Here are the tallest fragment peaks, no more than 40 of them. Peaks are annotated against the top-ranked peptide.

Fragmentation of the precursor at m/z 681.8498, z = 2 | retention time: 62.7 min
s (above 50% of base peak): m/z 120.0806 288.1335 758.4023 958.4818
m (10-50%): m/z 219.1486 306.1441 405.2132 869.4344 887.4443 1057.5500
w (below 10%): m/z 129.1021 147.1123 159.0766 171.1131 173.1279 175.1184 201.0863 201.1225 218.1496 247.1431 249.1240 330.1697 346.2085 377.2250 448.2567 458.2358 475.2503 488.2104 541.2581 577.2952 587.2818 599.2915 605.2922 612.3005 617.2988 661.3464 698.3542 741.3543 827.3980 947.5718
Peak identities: y1+ +K at 147.1123 | y2+ +A at 218.1496 | y3+ +Q at 346.2085 | y4+ +E at 475.2503 | y6+ +SV at 661.3464 | y7+ +P at 758.4023 | y8+ +E at 887.4443 | y9+ +A at 958.4818 | y10+ +V at 1057.5500 | b2+ +GT at 159.0766 | b3+ +F at 306.1441 | b4+ +V at 405.2132 | b6+ +AE at 605.2922 | y1-H2O+ at 129.1021 | y2-NH3+ at 201.1225 | y8-H2O+ at 869.4344 | b3-H2O+ at 288.1335 | b5-H2O+ at 458.2358 | b6-H2O+ at 587.2818 | a6+ at 577.2952 | int(VA) at 171.1131 | int(AE) at 201.0863 | int(FV-CO) at 219.1486 | int(FV) at 247.1431 | int(TF) at 249.1240 | int(PSVEQ) at 541.2581 | int(PSVEQA) at 612.3005 | Imm-F at 120.0806
Call: GTFVAEPSVEQAK
Confidence: almost certain
Not ruled out: n/a
Error: +1.7 ppm | Share of listed intensity explained: 89% | Backbone bonds with an ion: 10 of 12 | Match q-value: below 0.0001 | Precursor neutral mass: 1361.685 Da | Residues whose order the peaks leave open: G1-T2, S8-V9

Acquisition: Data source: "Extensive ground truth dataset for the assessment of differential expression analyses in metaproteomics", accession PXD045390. Protein cleavage by trypsin. Spectra were acquired by HCD fragmentation; the instrument was Orbitrap Exploris 480.